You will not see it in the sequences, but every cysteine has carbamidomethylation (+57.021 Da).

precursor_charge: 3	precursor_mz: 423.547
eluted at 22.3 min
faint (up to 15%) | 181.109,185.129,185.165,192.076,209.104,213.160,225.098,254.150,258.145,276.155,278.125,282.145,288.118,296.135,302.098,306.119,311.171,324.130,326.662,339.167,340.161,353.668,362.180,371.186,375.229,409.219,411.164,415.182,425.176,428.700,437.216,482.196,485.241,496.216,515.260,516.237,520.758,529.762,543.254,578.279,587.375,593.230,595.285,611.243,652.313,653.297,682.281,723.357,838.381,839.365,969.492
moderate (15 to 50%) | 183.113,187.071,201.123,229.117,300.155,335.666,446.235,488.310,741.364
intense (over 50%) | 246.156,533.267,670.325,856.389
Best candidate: LDAIDAHSAEAR 99%
Modifications: none
Molecular formula: C52H85N17O20
Theoretical neutral mass: 1267.6157 Da
Share of listed intensity explained: 78%
Organism: Leishmania mexicana
Residues whose order the peaks leave open: L1-D2, A9-E10, A11-R12
Peak labels:
m/z 533.267: y5
m/z 856.389: y8
m/z 246.156: y2
m/z 670.325: y6
m/z 741.364: y7
m/z 229.117: b2
m/z 201.123: a2
m/z 335.666: y6²⁺
m/z 446.235: y4
m/z 300.155: b3
m/z 187.071: internal-DA
m/z 209.104: internal-AH
m/z 326.662: y6-H2O²⁺
m/z 324.130: internal-DAH
m/z 371.186: y7²⁺
m/z 428.700: y8²⁺
m/z 225.098: internal-HS
m/z 653.297: y6-NH3
m/z 362.180: y7-H2O²⁺
m/z 296.135: internal-AHS
m/z 839.365: y8-NH3
m/z 185.129: internal-AI
m/z 425.176: internal-HSAE
m/z 485.241: y9²⁺
m/z 515.260: y5-H2O
m/z 652.313: y6-H2O
m/z 411.164: internal-DAHS
m/z 838.381: y8-H2O
m/z 415.182: internal-DAID
m/z 520.758: y10²⁺
m/z 181.109: internal-AH-CO
m/z 288.118: internal-SAE
m/z 278.125: internal-AHS-H2O
m/z 437.216: internal-IDAH
m/z 723.357: y7-H2O
m/z 516.237: y5-NH3
m/z 282.145: b3-H2O

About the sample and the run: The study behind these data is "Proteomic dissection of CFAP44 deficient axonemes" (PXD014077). The sample comes from Leishmania mexicana MHOM/GT/2001/U1103. Sample conditions: strain: MHOM/GT/2001/U1103 Cas9 T7; material: flagellar skeletons (axonemes) of promastigotes; genotype: parental (Cas9 T7); extract: detergent- and salt-insoluble flagellar skeleton fraction. Cleavage enzyme: trypsin. Acquisition: HCD on Q Exactive.